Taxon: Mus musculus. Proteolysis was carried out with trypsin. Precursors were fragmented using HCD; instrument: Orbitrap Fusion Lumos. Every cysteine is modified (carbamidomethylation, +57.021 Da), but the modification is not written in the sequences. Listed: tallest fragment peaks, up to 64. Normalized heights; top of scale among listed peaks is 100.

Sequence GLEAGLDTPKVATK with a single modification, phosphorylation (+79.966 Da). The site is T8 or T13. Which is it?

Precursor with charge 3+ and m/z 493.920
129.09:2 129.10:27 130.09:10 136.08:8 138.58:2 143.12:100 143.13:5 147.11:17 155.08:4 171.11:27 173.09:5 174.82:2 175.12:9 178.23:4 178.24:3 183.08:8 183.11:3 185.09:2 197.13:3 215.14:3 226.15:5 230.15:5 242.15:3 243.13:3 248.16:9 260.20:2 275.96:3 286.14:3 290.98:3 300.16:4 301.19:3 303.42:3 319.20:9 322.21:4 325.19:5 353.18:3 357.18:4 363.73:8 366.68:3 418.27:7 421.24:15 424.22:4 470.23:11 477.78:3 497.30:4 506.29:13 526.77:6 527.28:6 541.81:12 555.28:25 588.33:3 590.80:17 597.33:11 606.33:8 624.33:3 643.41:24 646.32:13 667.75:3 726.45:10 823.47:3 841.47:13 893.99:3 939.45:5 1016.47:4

Supporting ion data: y(2) at 248.16, y(3) at 319.20 and y(6) at 643.41. Fit: T8, not T13. The location is T8: GLEAGLDT(ph)PKVATK.

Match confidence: confident
Explained peaks:
* 147.11 = y(1) +K
* 248.16 = y(2) +T
* 319.20 = y(3) +A
* 418.27 = y(4) +V
* 643.41 = y(6) +PK
* 322.21 = y(6)²⁺
* 939.45 = y(8) +DT(ph)
* 470.23 = y(8)²⁺
* 526.77 = y(9)²⁺ +L
* 555.28 = y(10)²⁺ +G
* 590.80 = y(11)²⁺ +A
* 171.11 = b(2) +GL
* 300.16 = b(3) +E
* 129.10 = y(1)-H2O
* 130.09 = y(1)-NH3
* 230.15 = y(2)-H2O
* 301.19 = y(3)-H2O
* 726.45 = y(7)-H3PO4
* 363.73 = y(7)-H3PO4²⁺
* 841.47 = y(8)-H3PO4
* 421.24 = y(8)-H3PO4²⁺
* 477.78 = y(9)-H3PO4²⁺
* 506.29 = y(10)-H3PO4²⁺
* 541.81 = y(11)-H3PO4²⁺
* 606.33 = y(12)-H3PO4²⁺
* 646.32 = y(12)-H2O²⁺
* 353.18 = b(4)-H2O
* 143.12 = a(2)
* 155.08 = int AT-H2O
* 173.09 = int AT
* 215.14 = int LE-CO
* 226.15 = int PK
* 242.15 = int AGL
* 243.13 = int LE
* 286.14 = int GLD
* 357.18 = int AGLD